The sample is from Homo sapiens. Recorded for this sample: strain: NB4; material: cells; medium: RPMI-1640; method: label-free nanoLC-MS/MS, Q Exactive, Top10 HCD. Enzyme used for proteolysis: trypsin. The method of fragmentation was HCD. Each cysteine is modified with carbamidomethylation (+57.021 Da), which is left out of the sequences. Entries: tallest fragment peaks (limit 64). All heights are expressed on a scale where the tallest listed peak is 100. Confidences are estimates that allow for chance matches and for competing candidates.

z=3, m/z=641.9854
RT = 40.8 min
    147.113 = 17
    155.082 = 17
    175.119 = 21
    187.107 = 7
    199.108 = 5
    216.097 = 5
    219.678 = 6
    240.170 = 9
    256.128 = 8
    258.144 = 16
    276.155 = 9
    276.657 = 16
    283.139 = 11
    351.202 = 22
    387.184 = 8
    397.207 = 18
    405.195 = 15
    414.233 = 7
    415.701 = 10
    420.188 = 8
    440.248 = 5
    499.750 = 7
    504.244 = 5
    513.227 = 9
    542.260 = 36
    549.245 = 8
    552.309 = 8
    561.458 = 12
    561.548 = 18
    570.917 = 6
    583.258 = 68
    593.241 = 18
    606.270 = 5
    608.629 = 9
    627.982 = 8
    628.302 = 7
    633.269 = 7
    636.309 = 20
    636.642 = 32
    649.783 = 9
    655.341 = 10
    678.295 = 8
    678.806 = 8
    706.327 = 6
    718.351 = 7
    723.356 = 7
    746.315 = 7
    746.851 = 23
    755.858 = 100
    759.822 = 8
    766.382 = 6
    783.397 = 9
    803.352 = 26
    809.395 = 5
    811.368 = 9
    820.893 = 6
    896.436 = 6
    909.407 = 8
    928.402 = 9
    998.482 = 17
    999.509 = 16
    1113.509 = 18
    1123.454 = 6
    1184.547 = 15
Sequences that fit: {"(+43.01)-KIEPGTAADSQQIHEEK": 0.99}
Modifications: carbamylation on the N-terminus | Elemental formula: C80H130N24O31 | Calculated mass: 1922.9334 Da | Precursor mass error: +0.5 ppm | Bond coverage: 11 of 16 | Measured neutral mass: 1922.934 Da | Order not fixed by the main ion series: K1-E3, P4-T6, S10-Q11
Peak labels:
| m/z | ion |
|---|---|
| 147.113 | y(1) +K |
| 276.155 | y(2) +E |
| 405.195 | y(3) +E |
| 542.260 | y(4) +H |
| 655.341 | y(5) +I |
| 783.397 | y(6) +Q |
| 998.482 | y(8) +SQ |
| 499.750 | y(8) 2+ |
| 1113.509 | y(9) +D |
| 1184.547 | y(10) +A |
| 628.302 | y(11) 2+ +A |
| 755.858 | y(14) 2+ +PGT |
| 504.244 | y(14) 3+ |
| 414.233 | b(3) +(+43.01)-KIE |
| 258.144 | y(2)-H2O |
| 387.184 | y(3)-H2O |
| 766.382 | y(6)-NH3 |
| 746.851 | y(14)-H2O 2+ |
| 811.368 | y(15)-H2O 2+ |
| 397.207 | b(3)-NH3 |
| 199.108 | b(3)-NH3 2+ |
| 723.356 | b(7)-NH3 |
| 636.309 | precursor-NH3 3+ |
| 155.082 | PG internal |
| 216.097 | SQ internal |
| 256.128 | PGT internal |
| 513.227 | PGTAAD internal |
| 636.642 | precursor-NH3 3+ isotope |